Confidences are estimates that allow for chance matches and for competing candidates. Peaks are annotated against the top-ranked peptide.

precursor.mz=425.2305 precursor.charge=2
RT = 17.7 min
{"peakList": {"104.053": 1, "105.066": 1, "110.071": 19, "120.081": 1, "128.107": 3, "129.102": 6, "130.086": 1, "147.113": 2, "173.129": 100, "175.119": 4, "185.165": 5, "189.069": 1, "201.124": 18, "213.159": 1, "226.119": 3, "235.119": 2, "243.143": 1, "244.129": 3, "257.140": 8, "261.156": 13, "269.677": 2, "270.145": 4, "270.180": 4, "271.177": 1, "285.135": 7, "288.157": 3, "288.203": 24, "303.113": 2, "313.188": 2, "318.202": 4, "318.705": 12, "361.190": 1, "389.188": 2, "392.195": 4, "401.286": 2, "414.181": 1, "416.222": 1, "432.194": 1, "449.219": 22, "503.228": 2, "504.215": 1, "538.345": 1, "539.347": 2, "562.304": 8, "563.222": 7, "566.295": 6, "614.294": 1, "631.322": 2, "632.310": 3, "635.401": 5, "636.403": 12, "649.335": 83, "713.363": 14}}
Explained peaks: {"y1": 147.11, "y2": 261.16, "y3": 392.20, "y4": 449.22, "y5": 562.30, "y6": 649.34, "b2": 201.12, "b3": 288.16, "y1-H2O": 129.10, "y1-NH3": 130.09, "y2-NH3": 244.13, "y4-NH3": 432.19, "y6-H2O": 631.32, "y6-NH3": 632.31, "b3-H2O": 270.15, "a2": 173.13, "parent-H2O(2+)": 416.22, "int(GM)": 189.07, "int(GMN)": 303.11, "int(SLGM)": 389.19, "imm. M": 104.05}
Potential peptides:
1. SISLGMNK, probability 99%
Mods: none; Chemical formula: C35H64N10O12S; Precursor mass error: +4.5 ppm; Backbone bonds with an ion: 6 of 7; Species: Methanococcus maripaludis; Order not shown by the fragments: S1-I2

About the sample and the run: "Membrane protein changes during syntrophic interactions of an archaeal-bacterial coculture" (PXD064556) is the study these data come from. Species in the dataset: Nitratidesulfovibrio vulgaris str. Hildenborough and Methanococcus maripaludis S2. Conditions of this sample: treatment: monoculture; material: whole cells; medium: CCMA medium, anaerobic, 37 °C; time: stationary phase. The protease here was trypsin. Mass spectrometer: Orbitrap Exploris 480. Fragmentation method: HCD.